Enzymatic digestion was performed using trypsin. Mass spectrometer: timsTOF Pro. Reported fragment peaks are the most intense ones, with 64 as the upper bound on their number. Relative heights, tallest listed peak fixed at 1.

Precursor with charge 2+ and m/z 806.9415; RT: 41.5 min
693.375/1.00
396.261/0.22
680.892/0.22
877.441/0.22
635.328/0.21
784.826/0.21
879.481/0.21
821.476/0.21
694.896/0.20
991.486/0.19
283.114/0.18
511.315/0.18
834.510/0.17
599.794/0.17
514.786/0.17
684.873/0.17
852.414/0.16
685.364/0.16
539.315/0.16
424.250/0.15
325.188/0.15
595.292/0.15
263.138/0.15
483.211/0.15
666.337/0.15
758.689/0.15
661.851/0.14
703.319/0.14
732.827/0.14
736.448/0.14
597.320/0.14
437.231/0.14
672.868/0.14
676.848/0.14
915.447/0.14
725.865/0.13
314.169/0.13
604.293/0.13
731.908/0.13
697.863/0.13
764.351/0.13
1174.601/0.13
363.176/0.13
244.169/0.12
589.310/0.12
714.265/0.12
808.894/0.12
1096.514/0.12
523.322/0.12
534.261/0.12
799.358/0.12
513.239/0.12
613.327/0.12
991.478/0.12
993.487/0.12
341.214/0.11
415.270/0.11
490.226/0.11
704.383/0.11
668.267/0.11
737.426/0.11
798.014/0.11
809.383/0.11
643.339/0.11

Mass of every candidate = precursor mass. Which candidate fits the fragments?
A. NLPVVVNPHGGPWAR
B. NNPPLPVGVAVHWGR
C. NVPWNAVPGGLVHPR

Answer: A

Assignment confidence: 99%
Identified fragments:
m/z 325.188: b3
m/z 396.261: a4
m/z 424.250: b4
m/z 523.322: b5
m/z 643.339: y6
m/z 684.873: y13-NH3++
m/z 693.375: y13++
m/z 736.448: b7
m/z 877.441: y8
m/z 991.486: y9